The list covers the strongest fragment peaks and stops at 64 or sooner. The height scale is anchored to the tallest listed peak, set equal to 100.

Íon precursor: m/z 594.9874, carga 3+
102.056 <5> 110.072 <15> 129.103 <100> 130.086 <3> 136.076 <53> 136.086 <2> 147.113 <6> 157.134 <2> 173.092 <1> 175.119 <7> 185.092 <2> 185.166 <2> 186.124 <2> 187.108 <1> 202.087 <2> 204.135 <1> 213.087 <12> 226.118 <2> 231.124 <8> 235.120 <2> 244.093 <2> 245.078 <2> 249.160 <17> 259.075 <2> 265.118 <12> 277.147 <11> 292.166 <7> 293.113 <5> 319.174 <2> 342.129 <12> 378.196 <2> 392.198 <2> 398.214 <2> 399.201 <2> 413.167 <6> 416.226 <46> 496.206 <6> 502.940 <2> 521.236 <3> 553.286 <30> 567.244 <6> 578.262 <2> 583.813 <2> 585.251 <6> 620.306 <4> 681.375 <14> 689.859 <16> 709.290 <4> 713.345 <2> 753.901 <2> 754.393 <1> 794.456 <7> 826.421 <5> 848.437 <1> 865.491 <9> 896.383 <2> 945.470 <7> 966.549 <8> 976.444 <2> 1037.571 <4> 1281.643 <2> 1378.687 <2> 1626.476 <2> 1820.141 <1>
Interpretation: LYKPDEATALKHPSGR - 99%
Formula: C79H127N23O24
Calculated mass: 1781.9424 Da
Bond coverage: 13 of 15
Organism: Neurospora crassa
Order not fixed by the main ion series: L1-Y2, S14-G15
Annotated peaks: y1 = 175.119; y3 = 319.174; y4 = 416.226; y5 = 553.286; y5++ = 277.147; y6 = 681.375; y7 = 794.456; y8 = 865.491; y9 = 966.549; y10 = 1037.571; y11++ = 583.813; y12 = 1281.643; y13 = 1378.687; y13++ = 689.859; y14++ = 753.901; y14+++ = 502.940; y4-H2O = 398.214; y4-NH3 = 399.201; y15-H2O++ = 826.421; a2 = 249.160; internal-AT = 173.092; internal-PS = 185.092; internal-PD = 213.087; internal-HP = 235.120; internal-DE = 245.078; internal-YK = 292.166; internal-PDE = 342.129; internal-PDEA = 413.167; internal-PDEATA = 585.251; E immonium = 102.056; H immonium = 110.072; Y immonium = 136.076

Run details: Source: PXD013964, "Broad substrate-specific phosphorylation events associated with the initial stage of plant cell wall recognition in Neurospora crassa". The specimen is from Neurospora crassa. Sample details: strain: FGSC 2489; genotype: wild type; medium: Vogel's salts, pre-grown on 2% sucrose; treatment: D-galacturonic acid + L-rhamnose; dose: 1 mM each; time: 2 minute. The proteins underwent trypsin digestion. The instrument used was Q Exactive.